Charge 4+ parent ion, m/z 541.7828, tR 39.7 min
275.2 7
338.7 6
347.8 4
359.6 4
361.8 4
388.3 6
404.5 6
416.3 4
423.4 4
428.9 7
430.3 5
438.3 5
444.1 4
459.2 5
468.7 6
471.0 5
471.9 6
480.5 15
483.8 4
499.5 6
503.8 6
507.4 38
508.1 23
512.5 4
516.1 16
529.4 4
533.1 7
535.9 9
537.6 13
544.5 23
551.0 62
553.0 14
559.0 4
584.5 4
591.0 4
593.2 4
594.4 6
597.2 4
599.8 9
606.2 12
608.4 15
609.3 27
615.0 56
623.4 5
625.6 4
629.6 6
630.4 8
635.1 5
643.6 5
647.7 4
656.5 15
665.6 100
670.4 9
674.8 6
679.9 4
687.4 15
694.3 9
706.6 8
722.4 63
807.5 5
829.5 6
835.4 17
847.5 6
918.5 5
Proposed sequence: VDHGAEIITQSPGRSSVASPR (0.99)
Elemental formula: C90H150N30O32
Error: -0.5 ppm
Share of listed intensity explained: 54%
Cleavages seen: 7 of 20
Species: Pogona vitticeps
Order not shown by the fragments: V1-A5, P12-S16, V17-R21
Explained peaks:
665.6	y(13)^2
722.4	b(7) or y(14)^2
551.0	y(11)^2
615.0	y(12)^2
507.4	y(10)^2
609.3	b(6)
835.4	b(8)
480.5	b(5)
656.5	y(13)-18^2
537.6	parent-18^4
694.3	a(7)
918.5	b(9)-18
529.4	y(5)

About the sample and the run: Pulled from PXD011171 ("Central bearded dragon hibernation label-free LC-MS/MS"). The biological material was derived from Pogona vitticeps. The sample was digested using trypsin. Measurements were performed with Orbitrap Fusion Lumos as the instrument. MS2 resolution: low (0.5 m/z tolerance).